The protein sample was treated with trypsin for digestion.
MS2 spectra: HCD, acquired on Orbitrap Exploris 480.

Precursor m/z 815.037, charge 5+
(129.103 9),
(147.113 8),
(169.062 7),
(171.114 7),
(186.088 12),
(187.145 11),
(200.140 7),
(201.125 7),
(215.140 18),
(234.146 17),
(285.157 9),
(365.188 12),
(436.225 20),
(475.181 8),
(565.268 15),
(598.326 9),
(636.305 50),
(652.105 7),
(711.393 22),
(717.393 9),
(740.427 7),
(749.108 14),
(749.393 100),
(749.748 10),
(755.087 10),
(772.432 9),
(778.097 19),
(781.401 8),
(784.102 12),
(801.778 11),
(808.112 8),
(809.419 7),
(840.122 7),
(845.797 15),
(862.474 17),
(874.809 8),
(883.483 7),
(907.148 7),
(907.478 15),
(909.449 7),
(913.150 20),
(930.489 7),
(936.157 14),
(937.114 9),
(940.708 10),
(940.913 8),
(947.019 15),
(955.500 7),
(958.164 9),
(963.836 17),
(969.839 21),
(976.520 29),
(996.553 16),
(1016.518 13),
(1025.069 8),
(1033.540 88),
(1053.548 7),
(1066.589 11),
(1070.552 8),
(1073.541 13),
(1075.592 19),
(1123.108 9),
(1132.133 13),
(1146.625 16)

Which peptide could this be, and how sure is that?
ELGNLAKPTRDQKEIAQVGTISANSDSTIGNIIAEAMSK
Chance of being right: 0.90
Other possibilities: none

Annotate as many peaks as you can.
129.103 → y1-H2O
147.113 → y1
171.114 → LG internal
186.088 → AN internal
200.140 → AK internal
201.125 → IS internal
215.140 → a2
234.146 → y2
285.157 → LGN internal
365.188 → y3
436.225 → y4
565.268 → y5
598.326 → b6
636.305 → y6
717.393 → b20+++
749.393 → y7
755.087 → b21+++
784.102 → b22+++
845.797 → b24+++
862.474 → y8
874.809 → b25+++
913.150 → b26+++
947.019 → b17++
976.520 → y9
996.553 → b18++
1016.518 → y10-NH3
1025.069 → b19++
1033.540 → y10
1066.589 → b20-H2O++
1070.552 → b31+++
1075.592 → b20++
1132.133 → b21++
1146.625 → y11